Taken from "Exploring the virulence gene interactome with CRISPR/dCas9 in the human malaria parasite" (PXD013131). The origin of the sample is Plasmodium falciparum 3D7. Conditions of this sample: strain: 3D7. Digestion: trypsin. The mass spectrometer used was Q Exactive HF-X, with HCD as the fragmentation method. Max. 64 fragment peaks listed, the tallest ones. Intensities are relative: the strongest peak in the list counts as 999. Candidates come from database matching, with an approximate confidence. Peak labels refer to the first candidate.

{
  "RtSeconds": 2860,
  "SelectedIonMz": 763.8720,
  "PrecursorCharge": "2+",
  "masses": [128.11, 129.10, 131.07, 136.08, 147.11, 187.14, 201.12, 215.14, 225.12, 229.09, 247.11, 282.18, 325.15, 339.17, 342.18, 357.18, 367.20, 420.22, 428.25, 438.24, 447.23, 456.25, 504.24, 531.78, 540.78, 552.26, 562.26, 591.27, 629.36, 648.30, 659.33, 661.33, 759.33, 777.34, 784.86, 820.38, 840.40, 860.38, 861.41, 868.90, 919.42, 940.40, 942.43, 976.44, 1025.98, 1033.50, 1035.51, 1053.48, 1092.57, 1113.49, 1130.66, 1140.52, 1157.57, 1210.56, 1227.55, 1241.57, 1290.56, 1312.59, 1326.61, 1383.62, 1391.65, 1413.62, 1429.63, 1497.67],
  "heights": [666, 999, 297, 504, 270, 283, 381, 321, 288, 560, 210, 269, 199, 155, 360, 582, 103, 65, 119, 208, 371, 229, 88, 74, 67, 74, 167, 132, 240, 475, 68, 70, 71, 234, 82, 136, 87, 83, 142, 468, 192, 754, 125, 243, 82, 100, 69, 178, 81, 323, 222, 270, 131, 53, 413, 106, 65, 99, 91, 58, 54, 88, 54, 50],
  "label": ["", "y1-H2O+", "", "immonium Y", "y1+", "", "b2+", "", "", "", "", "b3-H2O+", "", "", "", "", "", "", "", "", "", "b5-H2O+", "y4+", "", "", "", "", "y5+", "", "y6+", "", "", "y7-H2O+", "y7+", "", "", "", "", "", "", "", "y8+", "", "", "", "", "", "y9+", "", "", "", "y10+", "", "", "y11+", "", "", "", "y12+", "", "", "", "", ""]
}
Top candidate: LSVSSIYEGSNNEK
Estimated probability: 99%
Also possible: none found
Formula: C64H103N17O26
Calculated monoisotopic mass: 1525.7260 Da
Precursor mass error: +2.2 ppm
Bonds covered: 10 of 13
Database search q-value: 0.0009
Protein match: Polyadenylate-binding protein-interacting protein 1, putative (PF3D7_1107300, Q8IIS9)
Location: 1426-1439
Taxon: Plasmodium falciparum
Measured neutral mass: 1525.729 Da
Order taken from the database: L1-S2, N11-E13